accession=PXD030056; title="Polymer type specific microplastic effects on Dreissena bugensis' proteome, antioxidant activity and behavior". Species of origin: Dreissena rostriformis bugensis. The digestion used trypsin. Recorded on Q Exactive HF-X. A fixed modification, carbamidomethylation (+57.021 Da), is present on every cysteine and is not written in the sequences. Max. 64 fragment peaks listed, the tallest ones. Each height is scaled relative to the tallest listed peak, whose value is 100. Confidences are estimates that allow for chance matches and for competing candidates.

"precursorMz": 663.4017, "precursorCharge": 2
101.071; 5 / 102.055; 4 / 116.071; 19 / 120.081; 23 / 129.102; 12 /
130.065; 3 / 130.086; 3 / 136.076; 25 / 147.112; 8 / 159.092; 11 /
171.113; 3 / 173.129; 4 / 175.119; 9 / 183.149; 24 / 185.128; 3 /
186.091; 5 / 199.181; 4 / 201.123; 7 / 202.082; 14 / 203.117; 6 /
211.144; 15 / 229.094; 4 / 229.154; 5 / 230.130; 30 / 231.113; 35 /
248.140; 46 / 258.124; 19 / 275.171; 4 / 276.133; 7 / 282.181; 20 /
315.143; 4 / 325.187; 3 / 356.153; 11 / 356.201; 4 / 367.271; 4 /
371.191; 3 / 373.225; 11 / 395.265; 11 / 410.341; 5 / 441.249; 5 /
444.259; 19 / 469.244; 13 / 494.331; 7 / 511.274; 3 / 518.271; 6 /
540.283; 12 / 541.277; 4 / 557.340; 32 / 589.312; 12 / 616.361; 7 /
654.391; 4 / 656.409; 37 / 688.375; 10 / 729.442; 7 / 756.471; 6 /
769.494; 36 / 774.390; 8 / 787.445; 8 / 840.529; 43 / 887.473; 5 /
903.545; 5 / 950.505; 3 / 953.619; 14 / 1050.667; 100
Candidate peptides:
1. QFPLALVLAPTR - near certain
Calculated mass: 1324.7867 Da
Precursor mass error: +1.6 ppm
Bond coverage: 8 of 11
Source protein: RNA helicase (DPMN_135998, A0A9D4JDD9)
Location: 379-390
Neutral mass: 1324.789 Da
Order taken from the database: Q1-F2, A9-T11
Matched peaks: [(101.071, "a1"), (120.081, "imm. F"), (175.119, "y1"), (183.149, "int PL-CO"), (185.128, "int LA"), (211.144, "int PL"), (248.140, "a2"), (258.124, "b2-H2O"), (276.133, "b2"), (282.181, "int PLA"), (395.265, "int PLAL"), (444.259, "y4"), (469.244, "b4-NH3"), (494.331, "int PLALV"), (540.283, "b5-NH3"), (557.340, "y5"), (654.391, "parent-H2O++"), (656.409, "y6"), (769.494, "y7"), (840.529, "y8"), (953.619, "y9"), (1050.667, "y10")]